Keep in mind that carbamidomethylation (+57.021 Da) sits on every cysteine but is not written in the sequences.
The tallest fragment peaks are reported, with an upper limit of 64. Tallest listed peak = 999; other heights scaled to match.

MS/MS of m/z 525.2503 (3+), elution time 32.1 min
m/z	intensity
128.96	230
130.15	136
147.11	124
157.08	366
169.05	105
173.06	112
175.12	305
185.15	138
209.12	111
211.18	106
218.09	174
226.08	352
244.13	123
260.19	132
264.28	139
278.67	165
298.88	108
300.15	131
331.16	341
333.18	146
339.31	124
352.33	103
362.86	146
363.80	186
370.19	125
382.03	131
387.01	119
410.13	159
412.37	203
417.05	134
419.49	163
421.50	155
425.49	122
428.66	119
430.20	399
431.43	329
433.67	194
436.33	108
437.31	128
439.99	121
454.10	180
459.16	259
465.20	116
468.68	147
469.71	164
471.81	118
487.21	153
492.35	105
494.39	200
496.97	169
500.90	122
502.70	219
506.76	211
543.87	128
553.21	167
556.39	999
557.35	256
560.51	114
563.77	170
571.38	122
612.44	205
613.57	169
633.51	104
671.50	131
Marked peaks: 147.11 = y1, 157.08 = b2, 218.09 = y2, 331.16 = y3, 430.20 = b5, 556.39 = y5, 557.35 = y5 13C
Peptide call: VGASDPSDSSDPQIAK
Match confidence: 99%
Alternative assignments: n/a
Theoretical neutral mass: 1572.7267 Da; Matched intensity: 23%; Cleavages seen: 6 of 15; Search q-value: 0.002; From protein: Titin (TTN, Q8WZ42); Protein positions: 27090-27105; Organism: Homo sapiens; Order not shown by the fragments: V1-G2, A3-D5, P6-D11, P12-Q13

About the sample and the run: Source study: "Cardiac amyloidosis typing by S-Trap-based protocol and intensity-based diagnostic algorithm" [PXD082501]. The specimen is from Homo sapiens. Sample conditions: material: endomyocardial biopsy, amyloid-rich microdissected area; clinical group: cardiac amyloidosis; extract: S-Trap tryptic digest. The protease here was trypsin. Measured on Orbitrap Fusion (HCD). Low-resolution MS/MS; allow 0.5 m/z on fragment masses.